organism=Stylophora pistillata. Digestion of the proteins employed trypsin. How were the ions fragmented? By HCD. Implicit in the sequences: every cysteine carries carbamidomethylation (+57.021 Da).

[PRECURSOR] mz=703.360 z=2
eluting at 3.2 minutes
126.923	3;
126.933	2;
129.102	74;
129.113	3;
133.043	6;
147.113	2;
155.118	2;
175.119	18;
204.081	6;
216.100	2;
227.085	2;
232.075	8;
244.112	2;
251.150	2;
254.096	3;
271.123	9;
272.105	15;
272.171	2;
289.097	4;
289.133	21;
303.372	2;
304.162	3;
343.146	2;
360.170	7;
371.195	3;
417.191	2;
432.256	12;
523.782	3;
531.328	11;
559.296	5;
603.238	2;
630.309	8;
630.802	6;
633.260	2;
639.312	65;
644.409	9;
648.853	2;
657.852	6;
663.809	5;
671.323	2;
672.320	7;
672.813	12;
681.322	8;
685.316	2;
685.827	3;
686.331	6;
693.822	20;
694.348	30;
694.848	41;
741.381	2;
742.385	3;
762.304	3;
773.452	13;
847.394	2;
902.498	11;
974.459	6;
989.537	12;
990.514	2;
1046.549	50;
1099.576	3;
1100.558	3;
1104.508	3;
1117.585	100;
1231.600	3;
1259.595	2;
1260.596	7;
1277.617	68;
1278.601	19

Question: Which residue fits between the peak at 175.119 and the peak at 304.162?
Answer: The spacing comes out at 129.043. That corresponds to glutamate (E), residue mass 129.043.

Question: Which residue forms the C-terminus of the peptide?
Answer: Arginine, symbol R.

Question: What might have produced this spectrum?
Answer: KCAGSEEIVKER (prob. 0.99)

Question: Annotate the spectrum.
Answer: 129.11 = R immonium, 133.04 = C(cam) immonium, 175.12 = y1, 204.08 = int(CA-28), 216.10 = int(AGS), 232.08 = int(CA), 271.12 = b2-18, 272.11 = b2-17, 289.10 = int(CAG), 289.13 = b2, 304.16 = y2, 343.15 = b3-17, 360.17 = b3, 417.19 = b4, 432.26 = y3, 523.78 = y9(2+), 531.33 = y4, 559.30 = y10(2+), 630.31 = y11-18(2+), 630.80 = y11-17(2+), 633.26 = b6, 639.31 = y11(2+), 644.41 = y5, 694.35 = parent-18(2+), 694.85 = parent-17(2+), 762.30 = b7, 773.45 = y6, 902.50 = y7, 974.46 = b9, 1046.55 = y9, 1099.58 = y10-18, 1100.56 = y10-17, 1117.59 = y10, 1231.60 = b11, 1259.60 = y11-18, 1260.60 = y11-17, 1277.62 = y11

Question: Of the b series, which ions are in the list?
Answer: b2, b3, b4, b6, b7, b9 and b11.

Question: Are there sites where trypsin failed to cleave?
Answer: Missed cleavage count: 2; located after K1 and K10.

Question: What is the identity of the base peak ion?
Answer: Ion y10 is the peak at m/z 1117.585: the last 10 residues (AGSEEIVKER), charge 1+.

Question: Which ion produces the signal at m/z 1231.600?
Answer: The identity of the m/z 1231.600 peak is b11: the first 11 residues (KCAGSEEIVKE), charge 1+.